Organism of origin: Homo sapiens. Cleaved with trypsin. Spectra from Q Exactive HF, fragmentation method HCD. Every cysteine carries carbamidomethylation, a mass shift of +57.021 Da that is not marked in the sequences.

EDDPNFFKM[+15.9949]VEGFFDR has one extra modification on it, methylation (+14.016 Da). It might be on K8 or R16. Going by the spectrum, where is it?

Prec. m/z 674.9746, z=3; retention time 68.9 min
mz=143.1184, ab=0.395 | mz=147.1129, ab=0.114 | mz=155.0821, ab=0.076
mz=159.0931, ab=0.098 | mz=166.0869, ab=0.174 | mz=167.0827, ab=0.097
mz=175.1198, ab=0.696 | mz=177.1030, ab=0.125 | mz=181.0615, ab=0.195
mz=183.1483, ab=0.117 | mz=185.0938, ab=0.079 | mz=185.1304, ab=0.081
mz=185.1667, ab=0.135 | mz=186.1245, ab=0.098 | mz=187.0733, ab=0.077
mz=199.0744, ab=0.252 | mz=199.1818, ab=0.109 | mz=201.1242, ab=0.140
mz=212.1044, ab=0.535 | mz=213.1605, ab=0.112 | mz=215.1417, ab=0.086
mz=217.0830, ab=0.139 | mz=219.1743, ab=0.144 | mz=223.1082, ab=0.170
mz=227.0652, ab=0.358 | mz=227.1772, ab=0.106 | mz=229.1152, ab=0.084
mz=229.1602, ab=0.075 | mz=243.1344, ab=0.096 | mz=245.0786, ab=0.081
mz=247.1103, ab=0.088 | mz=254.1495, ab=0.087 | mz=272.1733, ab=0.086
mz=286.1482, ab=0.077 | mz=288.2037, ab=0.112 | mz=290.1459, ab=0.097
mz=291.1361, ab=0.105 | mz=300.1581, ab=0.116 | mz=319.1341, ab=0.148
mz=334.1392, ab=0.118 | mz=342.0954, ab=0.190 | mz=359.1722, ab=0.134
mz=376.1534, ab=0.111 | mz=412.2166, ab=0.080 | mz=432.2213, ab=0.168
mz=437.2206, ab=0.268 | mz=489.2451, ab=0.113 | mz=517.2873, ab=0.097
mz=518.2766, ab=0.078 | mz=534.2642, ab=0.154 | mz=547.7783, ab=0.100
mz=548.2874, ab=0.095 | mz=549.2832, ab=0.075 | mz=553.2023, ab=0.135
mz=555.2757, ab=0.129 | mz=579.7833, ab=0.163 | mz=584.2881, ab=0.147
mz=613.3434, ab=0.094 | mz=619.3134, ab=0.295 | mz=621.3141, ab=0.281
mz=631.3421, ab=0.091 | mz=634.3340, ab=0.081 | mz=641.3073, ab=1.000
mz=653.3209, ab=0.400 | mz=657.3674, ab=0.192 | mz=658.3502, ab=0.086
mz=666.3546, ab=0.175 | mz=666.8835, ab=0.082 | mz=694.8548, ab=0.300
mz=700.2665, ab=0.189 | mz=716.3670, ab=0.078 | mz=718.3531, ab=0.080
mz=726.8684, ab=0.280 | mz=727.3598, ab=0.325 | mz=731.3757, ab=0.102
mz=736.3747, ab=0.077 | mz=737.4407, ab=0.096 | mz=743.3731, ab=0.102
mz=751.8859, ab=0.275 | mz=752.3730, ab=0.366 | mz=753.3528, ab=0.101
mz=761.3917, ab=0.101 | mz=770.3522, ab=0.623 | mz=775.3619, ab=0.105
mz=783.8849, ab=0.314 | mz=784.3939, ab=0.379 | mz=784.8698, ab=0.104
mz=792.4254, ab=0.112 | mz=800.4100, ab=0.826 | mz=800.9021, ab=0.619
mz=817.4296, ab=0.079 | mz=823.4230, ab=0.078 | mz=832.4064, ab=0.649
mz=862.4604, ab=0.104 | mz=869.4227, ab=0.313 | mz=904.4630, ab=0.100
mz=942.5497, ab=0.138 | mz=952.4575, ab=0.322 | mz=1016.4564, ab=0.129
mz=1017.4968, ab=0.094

The modified residue is K8: EDDPNFFK[+14.0157]M[+15.9949]VEGFFDR. When tested against y1+ at 175.1198, y5+ at 641.3073 and y6+ at 770.3522, the placement at K8 holds and the placement at R16 does not.

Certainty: 90%
Interpreted peaks:
175.1198 → y1+
217.0830 → a2+
227.0652 → b2-H2O+
245.0786 → b2+
290.1459 → y2+
334.1392 → int EGF
342.0954 → b3-H2O+
359.1722 → int PNF
376.1534 → int M[+15.9949]VE
437.2206 → y3+
555.2757 → y13+++
579.7833 → y9++
584.2881 → y4+
641.3073 → y5+
653.3209 → y10++
694.8548 → y11-CH4SO++
700.2665 → b6-H2O+
718.3531 → y11-NH3++
726.8684 → y11++
770.3522 → y6+
775.3619 → y12-NH3++
783.8849 → y12++
800.4100 → y13-CH4SO++
832.4064 → y13++
869.4227 → y7+
952.4575 → y8-CH4SO+
1016.4564 → y8+